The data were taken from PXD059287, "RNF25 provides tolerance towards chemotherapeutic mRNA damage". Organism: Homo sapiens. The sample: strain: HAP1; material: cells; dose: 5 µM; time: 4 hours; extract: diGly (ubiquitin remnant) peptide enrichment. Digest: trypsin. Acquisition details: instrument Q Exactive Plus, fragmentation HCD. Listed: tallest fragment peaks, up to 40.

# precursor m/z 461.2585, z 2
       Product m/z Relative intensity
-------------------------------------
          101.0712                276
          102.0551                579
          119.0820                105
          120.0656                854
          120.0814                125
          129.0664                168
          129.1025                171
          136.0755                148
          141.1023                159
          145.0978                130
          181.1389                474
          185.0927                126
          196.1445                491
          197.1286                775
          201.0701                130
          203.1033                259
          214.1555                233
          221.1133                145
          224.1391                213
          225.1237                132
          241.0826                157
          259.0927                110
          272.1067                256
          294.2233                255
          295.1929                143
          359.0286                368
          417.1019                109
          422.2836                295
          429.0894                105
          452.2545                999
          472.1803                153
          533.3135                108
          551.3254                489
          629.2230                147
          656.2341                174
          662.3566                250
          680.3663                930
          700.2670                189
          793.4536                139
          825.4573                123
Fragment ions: 181.1389 (y1), 294.2233 (y2), 422.2836 (y3), 551.3254 (y4), 680.3663 (y5), 793.4536 (y6), 533.3135 (y4-H2O), 662.3566 (y5-H2O), 224.1391 (b2-H2O), 225.1237 (b2-NH3), 101.0712 (a1), 214.1555 (a2), 452.2545 (precursor-H2O++), 241.0826 (int(EE-H2O)), 259.0927 (int(EE)), 102.0551 (imm E)
Match: QLEEQLR[+6.0201]
Confidence: very high, 99%
Competing matches: nothing close
Modified residues: a heavy SILAC label on R7
Monoisotopic mass: 920.5023 Da
Precursor mass error: +0.2 ppm
Explained intensity: 50%
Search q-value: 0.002
Neutral mass: 920.502 Da
Order not shown by the fragments: none